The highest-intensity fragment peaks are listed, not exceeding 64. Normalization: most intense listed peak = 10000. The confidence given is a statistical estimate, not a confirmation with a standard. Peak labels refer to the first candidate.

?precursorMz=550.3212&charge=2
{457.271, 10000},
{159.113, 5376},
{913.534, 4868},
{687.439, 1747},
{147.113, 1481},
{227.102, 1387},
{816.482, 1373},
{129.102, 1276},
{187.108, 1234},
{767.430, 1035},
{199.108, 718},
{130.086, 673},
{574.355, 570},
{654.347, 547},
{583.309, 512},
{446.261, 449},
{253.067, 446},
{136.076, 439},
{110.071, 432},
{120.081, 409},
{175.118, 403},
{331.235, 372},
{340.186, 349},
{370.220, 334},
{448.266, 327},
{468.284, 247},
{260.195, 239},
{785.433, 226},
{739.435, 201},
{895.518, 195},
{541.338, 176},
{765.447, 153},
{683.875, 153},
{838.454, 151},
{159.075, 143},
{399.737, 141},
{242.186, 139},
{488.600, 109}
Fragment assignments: y1-18 at 129.102; y1-17 at 130.086; y1 at 147.113; a2 at 159.113; b2 at 187.108; int(PE-28) at 199.108; int(PE) at 227.102; y2-18 at 242.186; y2 at 260.195; y3 at 331.235; int(PEL) at 340.186; y7-18(2+) at 399.737; y4 at 446.261; y8-18(2+) at 448.266; y8(2+) at 457.271; int(PELK) at 468.284; y5 at 574.355; int(PELKD) at 583.309; int(PELKDA) at 654.347; y6 at 687.439; y7 at 816.482; y8-18 at 895.518; y8 at 913.534
Sequence: SVPELKDALK
Match probability: 0.99
PTMs: none
Elemental formula: C49H86N12O16
Calculated mass: 1098.6285 Da
Species: Homo sapiens
Neutral mass: 1098.628 Da
Residues whose order the peaks leave open: S1-V2

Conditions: In terms of species, the sample is from Homo sapiens. Peptides were generated by digestion with trypsin. The method of fragmentation was HCD.